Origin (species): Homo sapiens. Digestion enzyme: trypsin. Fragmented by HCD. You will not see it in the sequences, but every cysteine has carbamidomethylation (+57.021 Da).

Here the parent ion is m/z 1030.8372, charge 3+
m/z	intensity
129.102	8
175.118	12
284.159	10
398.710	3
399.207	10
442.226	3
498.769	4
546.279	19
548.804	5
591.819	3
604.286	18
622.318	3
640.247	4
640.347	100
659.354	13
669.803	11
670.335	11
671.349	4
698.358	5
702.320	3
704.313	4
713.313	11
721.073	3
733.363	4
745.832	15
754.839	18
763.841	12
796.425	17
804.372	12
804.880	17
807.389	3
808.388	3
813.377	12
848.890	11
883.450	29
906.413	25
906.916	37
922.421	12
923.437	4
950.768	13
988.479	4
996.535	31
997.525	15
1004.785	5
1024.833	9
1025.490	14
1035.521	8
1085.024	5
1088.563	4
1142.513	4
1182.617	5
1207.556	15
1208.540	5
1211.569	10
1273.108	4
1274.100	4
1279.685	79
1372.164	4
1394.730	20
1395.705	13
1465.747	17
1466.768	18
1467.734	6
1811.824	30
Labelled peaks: 175.118 (y1 +R), 399.207 (y3 +SH), 546.279 (y4 +F), 659.354 (y5 +L), 796.425 (y6 +H), 398.710 (y6++), 883.450 (y7 +S), 442.226 (y7++), 996.535 (y8 +I), 498.769 (y8++), 1182.617 (y10 +SV), 591.819 (y10++), 1279.685 (y11 +P), 640.347 (y11++), 1394.730 (y12 +D), 1465.747 (y13 +A), 733.363 (y13++), 1085.024 (y20++), 670.335 (b6), 922.421 (b8 +HD), 1035.521 (b9 +L), 1207.556 (b11 +GD), 604.286 (b11++), 669.803 (b12++ +M), 713.313 (b13++ +S), 763.841 (b14++ +T), 813.377 (b15++ +V), 848.890 (b16++ +A), 1811.824 (b17 +D), 906.413 (b17++), 1273.108 (b24++), 704.313 (b13-H2O++), 754.839 (b14-H2O++), 804.372 (b15-H2O++), 804.880 (b15-NH3++), 1024.833 (precursor-H2O+++), 284.159 (internal PSV), 906.916 (b17++ iso1)
Possible sequences:
- KIAQNDHDLGDMSTVADPSVISHLFSHR (0.99)
Modified residues: none
Elemental formula: C132H208N40O44S
Monoisotopic mass: 3089.4989 Da
Precursor mass error: -2.9 ppm
Backbone bonds with an ion: 18 of 27
Protein match: Acetyl-coenzyme A synthetase, cytoplasmic (ACSS2, Q9NR19)
Organism: Homo sapiens
Observed mass: 3089.490 Da